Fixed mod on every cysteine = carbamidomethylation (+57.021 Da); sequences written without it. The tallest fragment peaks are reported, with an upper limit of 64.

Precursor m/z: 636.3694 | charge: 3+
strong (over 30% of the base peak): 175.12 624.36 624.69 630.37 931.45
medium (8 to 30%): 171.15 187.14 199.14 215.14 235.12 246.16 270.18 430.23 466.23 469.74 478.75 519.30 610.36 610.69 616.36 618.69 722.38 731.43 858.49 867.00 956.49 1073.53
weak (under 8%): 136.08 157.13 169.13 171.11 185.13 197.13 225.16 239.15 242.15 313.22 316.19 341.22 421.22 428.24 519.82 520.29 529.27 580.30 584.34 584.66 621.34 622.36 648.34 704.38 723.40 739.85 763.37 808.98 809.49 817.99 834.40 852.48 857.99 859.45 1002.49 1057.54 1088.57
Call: VREQLAALRPVLDRDR
Confidence: about even, 60%
Annotated peaks: [(175.12, "y1"), (239.15, "b2-NH3"), (428.24, "y3-H2O"), (630.37, "precursor-H2O 3+"), (731.43, "b13 2+"), (809.49, "b14 2+"), (852.48, "y7-H2O"), (857.99, "b15-H2O 2+"), (858.49, "b15-NH3 2+"), (867.00, "b15 2+")]
Probable co-eluting peptide: TITPHTVFEAR, 2+, precursor 636.34. Ions: b2 215.14, y2 246.16, b3 316.19, y5 621.34, y6 722.38, y7 859.45, y8 956.49, y9 1057.54

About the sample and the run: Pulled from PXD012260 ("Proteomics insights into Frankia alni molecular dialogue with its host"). organism=Frankia alni ACN14a. Proteomic profiling of the nitrogen-fixing actinobacterium Frankia alni ACN14a to define proteins involved in its molecular dialogue with its actinorhizal plant host. Recorded for this sample: strain: ACN14a. The proteins had been digested by trypsin. Run on Q Exactive.